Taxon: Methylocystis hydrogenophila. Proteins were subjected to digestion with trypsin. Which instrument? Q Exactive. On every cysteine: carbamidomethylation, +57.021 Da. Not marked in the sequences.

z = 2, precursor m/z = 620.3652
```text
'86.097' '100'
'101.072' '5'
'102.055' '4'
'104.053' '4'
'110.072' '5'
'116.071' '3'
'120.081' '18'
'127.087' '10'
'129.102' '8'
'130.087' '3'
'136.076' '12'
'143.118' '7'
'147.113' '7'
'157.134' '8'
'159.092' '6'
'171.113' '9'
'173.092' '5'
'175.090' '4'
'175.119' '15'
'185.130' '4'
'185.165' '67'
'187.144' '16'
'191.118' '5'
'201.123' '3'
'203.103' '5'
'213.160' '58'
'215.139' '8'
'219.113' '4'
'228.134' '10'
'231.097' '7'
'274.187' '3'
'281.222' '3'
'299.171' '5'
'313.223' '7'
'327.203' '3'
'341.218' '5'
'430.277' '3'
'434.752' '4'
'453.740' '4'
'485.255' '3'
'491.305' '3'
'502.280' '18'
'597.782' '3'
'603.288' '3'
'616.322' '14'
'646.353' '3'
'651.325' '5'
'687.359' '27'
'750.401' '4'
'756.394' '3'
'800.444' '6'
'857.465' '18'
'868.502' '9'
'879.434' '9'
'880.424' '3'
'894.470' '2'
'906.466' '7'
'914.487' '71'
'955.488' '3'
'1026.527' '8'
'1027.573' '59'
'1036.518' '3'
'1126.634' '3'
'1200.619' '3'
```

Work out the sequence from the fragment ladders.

The neutral mass of the precursor (m/z 620.3652, 2+) is 1238.716 Da.

y series, C-terminal residue first, counted from water plus a proton (19.018):
y1 175.119: +156.101 = R
y2 274.187: +99.068 = V
y4 502.280: +228.093 = a gap consistent with D + L/I, or E + V, or M + P, or N + N
y5 616.322: +114.042 = N
y6 687.359: +71.037 = A
y7 800.444: +113.085 = L/I
y8 857.465: +57.021 = G
y9 914.487: +57.022 = G
y10 1027.573: +113.086 = L/I
y11 1126.634: +99.061 = V
Last y ion to whole peptide (MH+): 113.09 = L/I

The steps fix LVLGGLAN[228.093]VR, where a mass stands for residues that they leave open. Each L may be isoleucine.

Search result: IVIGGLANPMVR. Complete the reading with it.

228.093: PM, 228.093 by calculation
Total: 1238.717 Da calculated, 1238.716 Da from the precursor.

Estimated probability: 99%
Annotated peaks:
175.12	y1
274.19	y2
502.28	y4
616.32	y5
687.36	y6
800.44	y7
857.47	y8
914.49	y9
1027.57	y10
1126.63	y11
213.16	b2
485.26	y4-NH3
185.17	a2
143.12	internal IG-CO
157.13	internal LA-CO
171.11	internal IG
185.13	internal LA
228.13	internal IGG
299.17	internal LAN
327.20	internal VIGG
341.22	internal IGGL
86.10	imm L/I
104.05	imm M